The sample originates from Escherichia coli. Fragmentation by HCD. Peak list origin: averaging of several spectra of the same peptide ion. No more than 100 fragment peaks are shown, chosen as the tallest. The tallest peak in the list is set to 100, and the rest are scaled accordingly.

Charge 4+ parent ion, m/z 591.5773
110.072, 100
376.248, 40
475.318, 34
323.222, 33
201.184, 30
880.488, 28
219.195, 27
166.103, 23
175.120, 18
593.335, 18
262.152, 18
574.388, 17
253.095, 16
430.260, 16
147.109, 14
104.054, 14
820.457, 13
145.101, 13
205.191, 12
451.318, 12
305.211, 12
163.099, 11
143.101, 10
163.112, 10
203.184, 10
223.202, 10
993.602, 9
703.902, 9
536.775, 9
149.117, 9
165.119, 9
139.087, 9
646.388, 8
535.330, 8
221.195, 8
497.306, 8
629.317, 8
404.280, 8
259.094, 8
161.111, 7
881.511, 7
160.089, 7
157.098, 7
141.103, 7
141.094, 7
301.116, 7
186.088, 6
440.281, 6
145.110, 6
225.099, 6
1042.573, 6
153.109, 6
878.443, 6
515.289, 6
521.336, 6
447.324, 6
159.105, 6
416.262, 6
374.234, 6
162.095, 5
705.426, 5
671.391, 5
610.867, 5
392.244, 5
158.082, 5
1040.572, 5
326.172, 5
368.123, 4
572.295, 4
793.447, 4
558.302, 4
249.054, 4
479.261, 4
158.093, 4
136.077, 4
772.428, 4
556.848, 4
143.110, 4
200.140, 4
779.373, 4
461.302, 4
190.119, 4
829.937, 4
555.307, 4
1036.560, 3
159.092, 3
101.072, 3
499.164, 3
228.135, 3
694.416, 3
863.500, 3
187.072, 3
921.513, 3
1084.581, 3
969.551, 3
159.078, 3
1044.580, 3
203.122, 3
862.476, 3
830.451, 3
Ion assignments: y1 = 175.12; y2 = 262.15; y6 = 671.39; y12 2+ = 629.32; b1 = 404.28; b2 = 475.32; y1-NH3 = 158.09; a2 = 447.32; imm(Q) = 101.07; intact tag = 305.21
ID: [+304.2054]-VAGQSVIFEGTEGLPAQISR
Confidence: 90%
Also possible: none found
Mods: an iTRAQ 8-plex tag on the N-terminus
Chemical formula: C97[13C]7H171N28[15N]O33
Theoretical neutral mass: 2362.2799 Da
Matched intensity: 12%
Protein match: NMN amidohydrolase-like protein YfaY (yfaY, P77808)
Location: 242-261
Organism: Escherichia coli